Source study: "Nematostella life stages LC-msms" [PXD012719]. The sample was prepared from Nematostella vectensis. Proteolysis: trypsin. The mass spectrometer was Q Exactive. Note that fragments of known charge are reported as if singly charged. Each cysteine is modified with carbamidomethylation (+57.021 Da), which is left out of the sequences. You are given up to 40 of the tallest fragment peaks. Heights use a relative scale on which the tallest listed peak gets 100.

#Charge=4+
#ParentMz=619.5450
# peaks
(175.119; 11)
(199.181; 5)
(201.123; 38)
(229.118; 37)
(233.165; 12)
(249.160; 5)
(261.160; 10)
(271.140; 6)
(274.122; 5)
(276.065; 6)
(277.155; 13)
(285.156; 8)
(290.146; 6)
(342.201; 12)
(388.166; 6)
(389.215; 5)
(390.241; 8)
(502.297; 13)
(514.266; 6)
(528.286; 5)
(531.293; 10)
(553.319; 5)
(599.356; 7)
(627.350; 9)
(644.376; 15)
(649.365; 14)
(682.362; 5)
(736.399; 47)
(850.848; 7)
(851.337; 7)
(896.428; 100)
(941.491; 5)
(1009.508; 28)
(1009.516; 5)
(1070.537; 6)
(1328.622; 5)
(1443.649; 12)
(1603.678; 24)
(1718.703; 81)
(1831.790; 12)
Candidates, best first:
1) LFVGNLIDCDEEEMKEMFKK (99%)
Modifications: only the fixed ones | Cleavages seen: 11 of 19 | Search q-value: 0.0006 | From protein: RRM domain-containing protein (NEMVEDRAFT_v1g112507, A7SBS2) | Taxon: Nematostella vectensis | Measured neutral mass: 2474.151 Da | Residues whose order the peaks leave open: L1-F2, V3-N5, M14-K15, M17-K20
Labelled peaks:
y4: 553.319
y5: 682.362
y7: 941.491
y8: 1070.537
y10: 1328.622
y11: 1443.649
y12: 1603.678
y13: 1718.703
y14: 1831.790
b2: 261.160
b5: 531.293
b6: 644.376
y13-H2O 2+: 850.848
y13-NH3 2+: 851.337
b5-NH3: 514.266
b6-NH3: 627.350
a2: 233.165
internal VGN: 271.140
internal GNL: 285.156
internal LID: 342.201